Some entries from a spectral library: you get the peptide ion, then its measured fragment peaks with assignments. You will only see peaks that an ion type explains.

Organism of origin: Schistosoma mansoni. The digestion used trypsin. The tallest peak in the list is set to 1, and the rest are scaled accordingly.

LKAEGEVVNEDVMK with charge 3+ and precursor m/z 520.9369
129.10		0.61 <y1-H2O>
130.09		0.12 <y1-NH3>
147.11		0.28 <y1>
242.19		0.09 <b2>
258.11		0.04 <int AEG>
260.14		0.04 <y2-H2O>
278.15		0.26 <y2>
285.23		0.08 <a3>
286.14		0.05 <int GEV>
313.22		0.04 <b3>
344.15		0.05 <int EDV>
359.12		0.32 <int NED>
377.22		0.16 <y3>
387.15		0.11 <int AEGE>
442.26		0.03 <b4>
458.19		0.25 <int VNED>
492.25		0.25 <y4>
603.28		0.03 <y5-H2O>
610.32		0.07 <b6-H2O>
621.29		0.15 <y5>
628.33		0.49 <b6>
699.41		0.06 <a7>
709.39		0.13 <b7-H2O>
718.31		0.20 <y6-NH3>
727.40		0.62 <b7>
735.33		1.00 <y6>
834.40		0.38 <y7>
ID confidence: 99%

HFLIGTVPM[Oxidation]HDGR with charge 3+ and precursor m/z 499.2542
110.07		0.81 <immonium H>
112.09		0.09 <immonium R-NH3>
120.08		1.00 <immonium F>
175.12		0.63 <y1>
232.14		0.25 <y2>
257.14		0.12 <a2>
285.13		0.18 <b2>
347.17		0.05 <y3>
364.66		0.05 <y6++>
371.23		0.08 <int IGTV>
380.21		0.13 <b3-H2O>
398.22		0.09 <b3>
484.22		0.12 <y4>
511.30		0.04 <b4>
567.26		0.06 <y5-CH4SO>
651.36		0.06 <b6-H2O>
664.31		0.41 <y6-CH4SO>
728.31		0.09 <y6>
921.45		0.06 <y9-CH4SO>
ID confidence: 99%